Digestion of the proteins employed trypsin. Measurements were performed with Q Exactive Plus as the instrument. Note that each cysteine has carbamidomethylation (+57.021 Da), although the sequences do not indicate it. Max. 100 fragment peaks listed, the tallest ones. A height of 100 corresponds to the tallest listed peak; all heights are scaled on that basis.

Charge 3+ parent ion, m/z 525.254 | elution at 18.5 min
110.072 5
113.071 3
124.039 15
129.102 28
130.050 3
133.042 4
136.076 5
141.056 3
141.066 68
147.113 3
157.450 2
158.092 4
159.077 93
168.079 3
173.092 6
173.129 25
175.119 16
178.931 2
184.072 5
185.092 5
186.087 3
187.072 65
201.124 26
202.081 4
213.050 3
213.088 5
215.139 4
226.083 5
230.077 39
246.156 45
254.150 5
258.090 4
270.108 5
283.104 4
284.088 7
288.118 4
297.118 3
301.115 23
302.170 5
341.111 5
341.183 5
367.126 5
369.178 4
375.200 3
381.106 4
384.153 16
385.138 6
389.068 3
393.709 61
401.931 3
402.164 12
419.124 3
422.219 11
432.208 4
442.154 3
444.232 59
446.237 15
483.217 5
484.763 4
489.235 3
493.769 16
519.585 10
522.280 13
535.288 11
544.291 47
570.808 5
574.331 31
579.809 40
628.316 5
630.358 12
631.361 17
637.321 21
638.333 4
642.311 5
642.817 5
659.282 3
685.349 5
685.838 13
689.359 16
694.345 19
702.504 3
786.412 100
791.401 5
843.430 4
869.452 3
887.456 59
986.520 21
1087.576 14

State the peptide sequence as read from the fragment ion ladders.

The precursor is at m/z 525.254, its charge is 3+, and its neutral mass is 1572.740 Da.

Stepping through the y ions from the C-terminus, beginning from water plus a proton (19.018):
y1 175.119: +156.101 = R
y2 246.156: +71.037 = A
y3 375.200: +129.044 = E
y4 446.237: +71.037 = A
y5 574.331: +128.094 = K
y6 689.359: +115.028 = D
y7 786.412: +97.053 = P
y8 887.456: +101.044 = T
y9 986.520: +99.064 = V
y10 1087.576: +101.056 = T
From the last y ion to the intact peptide (MH+): 486.17 = an unresolved gap

Reading from the N-terminal end, the b series starts at a proton (1.007):
b ion 187.072: +186.065 = possibly W, or A + D, or E + G (order not shown)
b ion 301.115: +114.043 = N

Joining the ladders at b 301.115 and y 1087.576: 186.06 = possibly W, or A + D, or E + G (order not shown)

What the steps support is {186.065}N{186.06}TVTPDKAEAR; they leave the rest open.

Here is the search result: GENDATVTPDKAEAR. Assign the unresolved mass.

- GE: calculated 186.064, observed 186.065
- DA: calculated 186.064, observed 186.06
Peptide mass: 1572.738 Da (calculated).

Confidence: 99%
Fragment annotation: y7 = 786.412 | a2 = 159.077 | b2 = 187.072 | y7^2 = 393.709 | y8 = 887.456 | y8^2 = 444.232 | y10^2 = 544.291 | y2 = 246.156 | y11^2 = 579.809 | internal ND = 230.077 | y5 = 574.331 | internal TV = 201.124 | internal TV-28 = 173.129 | b3 = 301.115 | y12^2 = 637.321 | y9 = 986.520 | y13^2 = 694.345 | y6 = 689.359 | y1 = 175.119 | y9^2 = 493.769 | y4 = 446.237 | y10 = 1087.576 | y13-17^2 = 685.838 | internal NDAT = 402.164 | y10-18^2 = 535.288 | b3-17 = 284.088 | internal AT = 173.092 | y12-18^2 = 628.316 | internal TVT = 302.170 | internal PD = 213.088 | y11-18^2 = 570.808 | internal DAT-18 = 270.108 | internal PDK = 341.183 | internal PD-28 = 185.092 | internal DAT = 288.118 | internal ND-28 = 202.081 | y1-17 = 158.092 | b3-18 = 283.104 | y9-18^2 = 484.763 | y3 = 375.200 | y8-18 = 869.452